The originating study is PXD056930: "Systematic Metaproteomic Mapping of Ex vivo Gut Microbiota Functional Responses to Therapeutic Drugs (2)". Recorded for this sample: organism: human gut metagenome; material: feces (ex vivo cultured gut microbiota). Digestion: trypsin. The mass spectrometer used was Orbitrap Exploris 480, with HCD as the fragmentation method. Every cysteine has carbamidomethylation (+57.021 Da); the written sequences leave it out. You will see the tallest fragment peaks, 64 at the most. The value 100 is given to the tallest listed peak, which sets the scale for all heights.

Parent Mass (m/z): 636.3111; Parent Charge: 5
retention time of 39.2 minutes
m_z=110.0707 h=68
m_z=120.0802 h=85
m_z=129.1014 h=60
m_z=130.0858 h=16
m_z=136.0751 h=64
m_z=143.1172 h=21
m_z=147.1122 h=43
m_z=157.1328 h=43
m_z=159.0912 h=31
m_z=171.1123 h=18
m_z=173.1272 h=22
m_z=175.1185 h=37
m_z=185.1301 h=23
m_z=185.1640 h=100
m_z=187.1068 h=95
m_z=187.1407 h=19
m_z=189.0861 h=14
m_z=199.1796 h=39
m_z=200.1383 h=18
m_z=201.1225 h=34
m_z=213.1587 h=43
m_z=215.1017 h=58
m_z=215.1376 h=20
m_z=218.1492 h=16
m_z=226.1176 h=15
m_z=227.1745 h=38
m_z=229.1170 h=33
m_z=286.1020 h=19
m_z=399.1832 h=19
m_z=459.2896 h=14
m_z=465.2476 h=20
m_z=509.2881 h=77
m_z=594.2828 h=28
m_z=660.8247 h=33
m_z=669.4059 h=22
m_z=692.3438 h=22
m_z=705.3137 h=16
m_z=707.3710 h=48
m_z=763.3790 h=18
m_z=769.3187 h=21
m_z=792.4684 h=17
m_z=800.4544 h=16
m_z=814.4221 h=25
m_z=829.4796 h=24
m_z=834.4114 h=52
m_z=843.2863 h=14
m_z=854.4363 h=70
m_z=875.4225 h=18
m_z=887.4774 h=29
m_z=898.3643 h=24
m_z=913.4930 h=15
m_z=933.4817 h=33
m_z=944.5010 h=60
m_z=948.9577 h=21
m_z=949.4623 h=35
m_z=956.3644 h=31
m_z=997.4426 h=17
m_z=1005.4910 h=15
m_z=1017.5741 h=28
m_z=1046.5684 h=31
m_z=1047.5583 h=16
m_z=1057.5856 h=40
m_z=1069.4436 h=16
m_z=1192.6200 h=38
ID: VLAEM(ox)GHGDEIIFSDAHFPAHSMGPQVIR, probability 0.90
Theoretical neutral mass: 3176.5172 Da
Share of listed intensity explained: 24%
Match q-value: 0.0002
Neutral mass: 3176.519 Da
Residues whose order the peaks leave open: V1-L2, A3-I11, S14-F18, P19-H21, S22-M23, G24-I28
Peak assignments: a2 = 185.1640, Imm-F = 120.0802, Imm-H = 110.0707, b2 = 213.1587, y11 = 1192.6200, y1 = 175.1185, y17^2 isotope = 949.4623, y8 = 887.4774, y6 = 669.4059, y17^2 = 948.9577, y16^2 = 875.4225, y18^2 = 1005.4910
Probably co-isolated: DVLDEQLAGLAK, charge 2, m/z 636.35; its peaks: y1 = 147.1122, b2 = 215.1017, y2 = 218.1492, y5 = 459.2896, y8 = 829.4796, y9 = 944.5010, y10 = 1057.5856